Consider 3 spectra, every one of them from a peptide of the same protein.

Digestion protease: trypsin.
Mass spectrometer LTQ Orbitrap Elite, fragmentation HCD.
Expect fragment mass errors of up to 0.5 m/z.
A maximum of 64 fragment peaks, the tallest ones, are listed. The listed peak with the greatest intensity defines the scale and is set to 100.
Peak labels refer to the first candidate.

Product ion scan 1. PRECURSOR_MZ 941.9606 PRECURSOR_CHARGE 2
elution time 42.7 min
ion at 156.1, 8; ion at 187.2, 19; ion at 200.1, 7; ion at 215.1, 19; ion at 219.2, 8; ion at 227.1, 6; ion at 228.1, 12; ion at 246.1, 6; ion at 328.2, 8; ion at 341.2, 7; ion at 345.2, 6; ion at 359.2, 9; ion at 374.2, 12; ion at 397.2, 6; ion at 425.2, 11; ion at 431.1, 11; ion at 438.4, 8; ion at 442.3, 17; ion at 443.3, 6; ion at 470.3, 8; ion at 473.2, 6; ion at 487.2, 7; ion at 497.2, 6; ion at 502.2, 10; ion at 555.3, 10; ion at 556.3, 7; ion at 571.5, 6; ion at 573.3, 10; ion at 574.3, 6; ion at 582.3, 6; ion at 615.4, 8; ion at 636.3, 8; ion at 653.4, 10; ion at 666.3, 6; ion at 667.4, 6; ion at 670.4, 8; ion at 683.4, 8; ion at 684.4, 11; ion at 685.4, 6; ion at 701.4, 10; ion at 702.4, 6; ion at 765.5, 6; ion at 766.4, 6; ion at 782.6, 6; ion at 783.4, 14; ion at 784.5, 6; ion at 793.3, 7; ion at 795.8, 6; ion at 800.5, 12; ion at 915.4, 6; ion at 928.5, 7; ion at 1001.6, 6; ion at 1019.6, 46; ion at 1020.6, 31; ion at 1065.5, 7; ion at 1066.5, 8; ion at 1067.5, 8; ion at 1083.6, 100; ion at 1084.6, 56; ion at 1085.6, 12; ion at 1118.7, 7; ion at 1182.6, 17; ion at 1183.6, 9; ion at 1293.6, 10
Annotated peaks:
y11 1083.6
y11 isotope 1084.6
b2 215.1
a2 187.2
y12 1182.6
b4 442.3
b7-NH3 783.4
b7 800.5
y3 374.2
y4 431.1
b6-NH3 684.4
b4-NH3 425.2
b5-H2O 555.3
b5 573.3
y13-NH3 1293.6
b6 701.4
y5 502.2
y12 isotope 1183.6
b3 328.2
y6 615.4
b6-H2O 683.4
y11-NH3 1066.5
y1 156.1
y11-H2O 1065.5
b4 isotope 443.3
b7-H2O 782.6
b6-NH3 isotope 685.4
b7-NH3 isotope 784.5
y2 227.1
y9 915.4
b6 isotope 702.4
Interpretation: TLLNMQVPAGNELAGM[Oxidation]AH [secure]

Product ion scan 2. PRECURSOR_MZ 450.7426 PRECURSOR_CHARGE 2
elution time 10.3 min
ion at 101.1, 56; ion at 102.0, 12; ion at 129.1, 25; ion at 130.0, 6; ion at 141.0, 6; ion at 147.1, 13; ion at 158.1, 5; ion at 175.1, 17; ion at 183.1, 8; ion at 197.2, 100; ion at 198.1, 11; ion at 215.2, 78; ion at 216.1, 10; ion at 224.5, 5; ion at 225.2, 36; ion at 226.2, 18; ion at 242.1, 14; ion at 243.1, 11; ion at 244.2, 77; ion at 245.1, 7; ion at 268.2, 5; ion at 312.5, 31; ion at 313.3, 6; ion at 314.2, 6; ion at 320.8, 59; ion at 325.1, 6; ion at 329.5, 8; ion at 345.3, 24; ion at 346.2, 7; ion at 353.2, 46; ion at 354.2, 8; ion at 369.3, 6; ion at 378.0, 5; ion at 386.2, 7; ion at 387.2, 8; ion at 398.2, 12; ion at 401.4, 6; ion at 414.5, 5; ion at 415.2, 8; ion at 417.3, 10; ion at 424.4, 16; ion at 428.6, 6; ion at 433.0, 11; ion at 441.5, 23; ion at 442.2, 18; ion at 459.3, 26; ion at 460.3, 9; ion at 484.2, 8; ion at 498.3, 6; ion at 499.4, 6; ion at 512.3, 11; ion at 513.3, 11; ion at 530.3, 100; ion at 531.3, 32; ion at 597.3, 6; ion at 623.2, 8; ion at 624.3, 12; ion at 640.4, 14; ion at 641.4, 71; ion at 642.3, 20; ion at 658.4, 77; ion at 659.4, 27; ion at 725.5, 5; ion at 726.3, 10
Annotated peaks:
y5 530.3
a2 215.2
y6 658.4
y2 244.2
b3-H2O 353.2
b2-H2O 225.2
y5 isotope 531.3
y6 isotope 659.4
y4 459.3
y1-H2O 129.1
y3 345.3
y6-H2O or b6-NH3 640.4
y1 147.1
b2 243.1
y5-NH3 513.3
y5-H2O 512.3
a7 726.3
y4 isotope 460.3
Interpretation: ELQANTPK [secure]

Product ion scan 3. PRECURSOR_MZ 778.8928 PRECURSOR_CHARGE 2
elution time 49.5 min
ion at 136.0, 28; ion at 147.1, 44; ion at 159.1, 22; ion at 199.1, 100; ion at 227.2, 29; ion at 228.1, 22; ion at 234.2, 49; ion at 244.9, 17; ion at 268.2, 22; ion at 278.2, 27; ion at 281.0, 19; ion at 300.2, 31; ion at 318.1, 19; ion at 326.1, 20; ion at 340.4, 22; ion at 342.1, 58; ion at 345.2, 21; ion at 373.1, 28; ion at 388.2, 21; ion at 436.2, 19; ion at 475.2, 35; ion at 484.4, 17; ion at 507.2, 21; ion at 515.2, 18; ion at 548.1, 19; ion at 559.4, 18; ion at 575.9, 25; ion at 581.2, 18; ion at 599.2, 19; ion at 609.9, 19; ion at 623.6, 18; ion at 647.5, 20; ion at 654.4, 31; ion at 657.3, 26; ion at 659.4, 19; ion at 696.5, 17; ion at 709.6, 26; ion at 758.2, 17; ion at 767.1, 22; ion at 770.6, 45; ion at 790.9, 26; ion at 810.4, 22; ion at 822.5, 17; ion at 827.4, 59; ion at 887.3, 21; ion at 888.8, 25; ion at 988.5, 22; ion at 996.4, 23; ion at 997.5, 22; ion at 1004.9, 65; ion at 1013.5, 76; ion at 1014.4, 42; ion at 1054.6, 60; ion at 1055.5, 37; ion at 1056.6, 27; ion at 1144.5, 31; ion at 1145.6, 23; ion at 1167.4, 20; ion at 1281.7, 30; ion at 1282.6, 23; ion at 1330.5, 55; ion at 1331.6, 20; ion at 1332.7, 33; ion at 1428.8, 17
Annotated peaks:
y9 1054.6
y1 147.1
y9 isotope 1055.5
y5 654.4
y11 1281.7
y2 278.2
y11 isotope 1282.6
y8 997.5
y4 507.2
y3-H2O 388.2
y12 1428.8
Interpretation: KFNIGDDLFTQMK [secure]

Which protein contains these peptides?
Glucanase (Ccel_0732, B8I7V4, Ruminiclostridium cellulolyticum).

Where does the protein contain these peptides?
ELQANTPK (141-148), KFNIGDDLFTQMK (304-316), TLLNMQVPAGNELAGMAH (439-456).

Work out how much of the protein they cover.
Covered: 39 of 885 residues = 4%.